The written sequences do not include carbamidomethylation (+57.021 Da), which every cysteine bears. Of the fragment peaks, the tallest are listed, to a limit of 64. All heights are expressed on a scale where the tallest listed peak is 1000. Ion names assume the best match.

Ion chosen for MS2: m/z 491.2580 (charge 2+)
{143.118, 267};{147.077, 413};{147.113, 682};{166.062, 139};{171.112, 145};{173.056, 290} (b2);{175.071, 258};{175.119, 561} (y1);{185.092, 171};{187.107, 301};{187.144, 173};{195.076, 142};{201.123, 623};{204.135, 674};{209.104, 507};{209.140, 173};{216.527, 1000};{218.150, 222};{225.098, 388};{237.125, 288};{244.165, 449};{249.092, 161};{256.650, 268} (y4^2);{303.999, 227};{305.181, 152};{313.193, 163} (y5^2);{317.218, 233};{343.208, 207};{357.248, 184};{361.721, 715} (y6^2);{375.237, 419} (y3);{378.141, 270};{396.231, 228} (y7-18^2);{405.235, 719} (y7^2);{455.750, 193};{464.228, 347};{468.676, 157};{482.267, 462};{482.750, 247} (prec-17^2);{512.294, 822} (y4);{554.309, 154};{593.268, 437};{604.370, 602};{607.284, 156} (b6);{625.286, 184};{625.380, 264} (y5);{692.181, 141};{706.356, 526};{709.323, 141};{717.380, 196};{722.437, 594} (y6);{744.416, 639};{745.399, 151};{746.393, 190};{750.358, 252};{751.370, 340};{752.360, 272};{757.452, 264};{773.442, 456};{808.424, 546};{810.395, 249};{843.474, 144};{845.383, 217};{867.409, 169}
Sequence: GDSPLHSIR
Conf.: secure, 99%
Modifications: none
Calculated mass: 980.5039 Da
Mass error: -2.5 ppm
Explained intensity: 26%
Cleavages seen: 6 of 8
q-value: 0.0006
Organism: Bos taurus
Precursor neutral mass: 980.501 Da
Stretches of unproven order: G1-D2, S7-I8

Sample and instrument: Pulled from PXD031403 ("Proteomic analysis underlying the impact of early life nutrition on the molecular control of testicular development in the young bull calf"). The analysed material came from Bos taurus. Sample conditions: material: testes parenchyma. Enzymatic digestion was performed using trypsin. MS2 spectra: HCD, acquired on Q Exactive.